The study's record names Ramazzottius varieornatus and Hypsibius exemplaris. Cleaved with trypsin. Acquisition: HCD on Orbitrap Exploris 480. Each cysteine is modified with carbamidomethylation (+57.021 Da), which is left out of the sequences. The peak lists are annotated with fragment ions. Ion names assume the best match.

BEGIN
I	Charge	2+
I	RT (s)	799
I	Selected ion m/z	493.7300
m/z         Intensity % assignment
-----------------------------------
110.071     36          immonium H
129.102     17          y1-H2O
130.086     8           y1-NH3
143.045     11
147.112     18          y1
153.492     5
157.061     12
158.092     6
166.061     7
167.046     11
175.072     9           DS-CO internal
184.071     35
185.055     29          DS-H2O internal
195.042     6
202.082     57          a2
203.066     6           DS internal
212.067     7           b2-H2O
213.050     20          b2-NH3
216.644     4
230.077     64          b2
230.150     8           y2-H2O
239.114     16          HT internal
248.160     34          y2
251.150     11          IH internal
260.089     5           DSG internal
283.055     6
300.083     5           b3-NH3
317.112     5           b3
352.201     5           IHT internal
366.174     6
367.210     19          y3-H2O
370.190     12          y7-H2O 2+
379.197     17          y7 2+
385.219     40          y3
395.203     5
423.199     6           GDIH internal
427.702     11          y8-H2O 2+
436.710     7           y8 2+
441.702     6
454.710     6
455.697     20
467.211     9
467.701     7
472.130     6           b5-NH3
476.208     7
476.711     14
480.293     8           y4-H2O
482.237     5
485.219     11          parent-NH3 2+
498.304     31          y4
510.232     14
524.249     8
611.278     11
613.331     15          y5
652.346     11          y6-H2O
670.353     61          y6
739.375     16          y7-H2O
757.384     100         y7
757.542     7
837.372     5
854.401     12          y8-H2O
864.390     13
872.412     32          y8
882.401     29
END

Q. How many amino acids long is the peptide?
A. The peptide is 9 residues long.

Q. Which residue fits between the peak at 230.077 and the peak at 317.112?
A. Gap: 87.035 | Match: serine (S) | Residue mass: 87.032

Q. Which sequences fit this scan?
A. NDSGDIHTK (99%)

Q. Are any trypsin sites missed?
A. The peptide contains none.

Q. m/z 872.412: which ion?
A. The ion y8 gives the peak at m/z 872.412; it corresponds to the last 8 residues (DSGDIHTK), charge 1+.

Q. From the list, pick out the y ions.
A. y1, y2, y3, y4, y5, y6, y7 and y8.